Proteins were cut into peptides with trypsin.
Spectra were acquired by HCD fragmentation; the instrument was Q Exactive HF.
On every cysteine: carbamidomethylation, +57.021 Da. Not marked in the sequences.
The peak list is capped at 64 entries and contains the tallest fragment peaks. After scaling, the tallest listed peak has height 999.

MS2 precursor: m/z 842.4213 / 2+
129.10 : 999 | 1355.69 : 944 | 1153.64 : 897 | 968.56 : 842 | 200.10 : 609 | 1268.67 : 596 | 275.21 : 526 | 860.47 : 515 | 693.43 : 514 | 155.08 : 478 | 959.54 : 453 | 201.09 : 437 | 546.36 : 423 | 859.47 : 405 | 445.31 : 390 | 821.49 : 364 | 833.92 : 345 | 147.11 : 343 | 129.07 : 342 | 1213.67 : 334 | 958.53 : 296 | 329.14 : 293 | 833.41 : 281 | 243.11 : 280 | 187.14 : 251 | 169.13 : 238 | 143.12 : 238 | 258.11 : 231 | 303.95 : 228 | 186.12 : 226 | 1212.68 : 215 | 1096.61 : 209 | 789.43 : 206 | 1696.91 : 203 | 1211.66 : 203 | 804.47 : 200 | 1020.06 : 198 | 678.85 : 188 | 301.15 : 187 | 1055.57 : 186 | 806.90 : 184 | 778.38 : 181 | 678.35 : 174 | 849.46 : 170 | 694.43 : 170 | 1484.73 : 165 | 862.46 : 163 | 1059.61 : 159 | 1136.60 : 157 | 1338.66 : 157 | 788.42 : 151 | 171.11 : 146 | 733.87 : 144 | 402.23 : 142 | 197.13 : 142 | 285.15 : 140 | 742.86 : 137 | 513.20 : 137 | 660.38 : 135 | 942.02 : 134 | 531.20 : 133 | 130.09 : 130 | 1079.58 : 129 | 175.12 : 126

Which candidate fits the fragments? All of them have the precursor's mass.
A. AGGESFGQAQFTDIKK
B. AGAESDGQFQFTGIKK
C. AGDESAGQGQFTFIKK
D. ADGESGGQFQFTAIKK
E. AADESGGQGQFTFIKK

B, i.e. AGAESDGQFQFTGIKK. Matching the b and y ions to the spectrum gives 5 for A, 19 for B, 9 for C, 3 for D and 8 for E.

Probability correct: 99%
Peak labels:
y1-H2O	129.10
y12	1355.69
y10	1153.64
y8	968.56
b3	200.10
y11	1268.67
y2	275.21
y6	693.43
int(AE)	201.09
y5	546.36
y4	445.31
y7	821.49
precursor-H2O^2+i	833.92
y1	147.11
b2	129.07
b4	329.14
precursor-H2O^2	833.41
int(GI-CO)	143.12
int(GAE)	258.11
y9	1096.61
y7-NH3	804.47
y12^2+i	678.85
a4	301.15
y15^2	806.90
y14^2	778.38
y12^2	678.35
y13	1484.73
y10-NH3	1136.60
y12-NH3	1338.66
int(GI)	171.11
y13-H2O^2	733.87
b6-H2O	513.20
b6	531.20
y1-NH3	130.09
y9-NH3	1079.58